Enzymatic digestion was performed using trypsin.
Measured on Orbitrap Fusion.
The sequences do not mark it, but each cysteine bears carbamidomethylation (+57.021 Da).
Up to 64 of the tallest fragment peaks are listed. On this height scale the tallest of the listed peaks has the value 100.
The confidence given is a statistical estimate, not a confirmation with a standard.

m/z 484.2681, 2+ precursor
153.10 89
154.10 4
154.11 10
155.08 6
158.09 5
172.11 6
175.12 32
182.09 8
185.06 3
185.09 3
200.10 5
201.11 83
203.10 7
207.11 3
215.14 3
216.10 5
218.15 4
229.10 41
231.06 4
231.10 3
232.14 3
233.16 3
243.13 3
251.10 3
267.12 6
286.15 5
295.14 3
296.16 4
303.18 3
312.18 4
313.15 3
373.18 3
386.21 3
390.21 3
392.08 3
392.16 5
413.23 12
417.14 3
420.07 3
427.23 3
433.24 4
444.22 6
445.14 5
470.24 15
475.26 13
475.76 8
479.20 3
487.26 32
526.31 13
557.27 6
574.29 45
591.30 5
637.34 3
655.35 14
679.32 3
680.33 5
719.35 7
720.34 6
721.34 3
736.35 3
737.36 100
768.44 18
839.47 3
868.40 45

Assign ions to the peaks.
{"y1-NH3": 158.09, "a2": 172.11, "y1": 175.12, "b2-H2O": 182.09, "b2": 200.10, "b3-NH3": 296.16, "y2": 312.18, "y3": 413.23, "precursor-H2O^2": 475.26, "precursor-NH3^2": 475.76, "y4": 526.31, "y5-H2O": 637.34, "y5": 655.35, "y6": 768.44, "y7": 839.47}

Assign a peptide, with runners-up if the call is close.
#1 QALEITHR: 0.99

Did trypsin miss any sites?
There are none.